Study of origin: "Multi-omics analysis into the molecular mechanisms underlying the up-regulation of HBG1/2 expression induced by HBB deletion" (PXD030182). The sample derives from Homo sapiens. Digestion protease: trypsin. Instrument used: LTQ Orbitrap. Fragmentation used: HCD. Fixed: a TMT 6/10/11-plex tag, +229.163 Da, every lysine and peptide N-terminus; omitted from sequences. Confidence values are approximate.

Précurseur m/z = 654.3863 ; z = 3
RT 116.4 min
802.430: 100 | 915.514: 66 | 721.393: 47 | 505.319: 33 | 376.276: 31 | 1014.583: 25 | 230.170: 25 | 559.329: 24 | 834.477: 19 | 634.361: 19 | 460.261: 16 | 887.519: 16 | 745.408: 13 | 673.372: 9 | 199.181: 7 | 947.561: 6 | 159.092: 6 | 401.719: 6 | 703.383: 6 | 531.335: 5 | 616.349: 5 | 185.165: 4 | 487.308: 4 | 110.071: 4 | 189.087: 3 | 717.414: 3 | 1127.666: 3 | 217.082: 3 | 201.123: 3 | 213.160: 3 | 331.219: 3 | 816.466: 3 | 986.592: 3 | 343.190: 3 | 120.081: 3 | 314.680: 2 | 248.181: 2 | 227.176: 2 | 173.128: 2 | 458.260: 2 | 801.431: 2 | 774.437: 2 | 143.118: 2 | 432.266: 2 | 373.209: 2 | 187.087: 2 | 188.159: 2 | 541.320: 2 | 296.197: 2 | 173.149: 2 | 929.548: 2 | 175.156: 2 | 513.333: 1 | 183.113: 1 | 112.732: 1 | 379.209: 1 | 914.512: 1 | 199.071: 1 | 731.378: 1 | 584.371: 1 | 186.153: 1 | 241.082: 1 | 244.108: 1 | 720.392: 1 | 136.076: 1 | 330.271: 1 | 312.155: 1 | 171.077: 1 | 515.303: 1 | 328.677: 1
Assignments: 159.092 is W immonium, 173.128 is int. LS-CO, 183.113 is int. LS-H2O, 185.165 is int. LV-CO, 189.087 is int. SE-CO, 199.071 is int. SE-H2O, 199.181 is int. LL-CO, 201.123 is int. LS, 213.160 is int. LV, 217.082 is int. SE, 227.176 is int. LL, 230.170 is intact tag, 244.108 is int. WG, 331.219 is b1, 376.276 is y1, 432.266 is a2, 460.261 is b2, 487.308 is y2-H2O, 505.319 is y2, 515.303 is y7-NH3++, 531.335 is a3, 541.320 is b3-H2O, 559.329 is b3, 616.349 is y3-H2O, 634.361 is y3, 703.383 is y4-H2O, 717.414 is a4, 721.393 is y4, 745.408 is b4, 774.437 is a5, 802.430 is b5, 816.466 is y5-H2O, 834.477 is y5, 887.519 is a6, 915.514 is b6, 929.548 is y6-H2O, 947.561 is y6, 986.592 is a7, 1014.583 is b7, 1127.666 is b8
Possible identities:
#1 TEVWGLVLLSEEK 99%
Modified residues: only the fixed ones
Calculated mass: 1960.1287 Da
Bond coverage: 12 of 12
Order taken from the database: none